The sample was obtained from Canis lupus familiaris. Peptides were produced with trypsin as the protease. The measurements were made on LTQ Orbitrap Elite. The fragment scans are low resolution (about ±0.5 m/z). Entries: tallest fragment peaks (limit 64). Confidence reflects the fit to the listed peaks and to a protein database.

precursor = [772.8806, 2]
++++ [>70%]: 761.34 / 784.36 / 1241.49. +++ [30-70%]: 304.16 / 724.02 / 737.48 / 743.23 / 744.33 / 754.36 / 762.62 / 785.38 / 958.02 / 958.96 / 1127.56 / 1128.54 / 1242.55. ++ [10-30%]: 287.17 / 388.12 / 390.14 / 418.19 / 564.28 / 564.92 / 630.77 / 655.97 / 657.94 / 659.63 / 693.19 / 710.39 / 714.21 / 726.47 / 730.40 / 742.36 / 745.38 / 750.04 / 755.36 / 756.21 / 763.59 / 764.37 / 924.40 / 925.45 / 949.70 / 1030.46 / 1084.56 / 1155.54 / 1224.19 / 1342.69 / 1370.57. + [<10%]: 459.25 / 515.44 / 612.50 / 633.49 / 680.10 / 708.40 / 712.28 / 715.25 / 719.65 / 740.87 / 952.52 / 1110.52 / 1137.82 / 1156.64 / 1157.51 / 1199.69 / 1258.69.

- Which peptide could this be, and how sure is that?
  FRNPPGDQSLEER
Confidence in the match: very high

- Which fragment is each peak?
  287.17 = b2-17; 304.16 = y2 or b2; 390.14 = a3; 418.19 = b3; 564.28 = y10^2+; 744.33 = y6-17; 745.38 = y6-17 13C; 761.34 = y6; 784.36 = b7; 785.38 = b7 13C; 1030.46 = y9; 1084.56 = a10; 1110.52 = y10-17; 1127.56 = y10; 1128.54 = y10 13C; 1241.49 = y11; 1242.55 = y11 13C; 1370.57 = b12

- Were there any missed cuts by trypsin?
  Number missed: 1, directly after R2.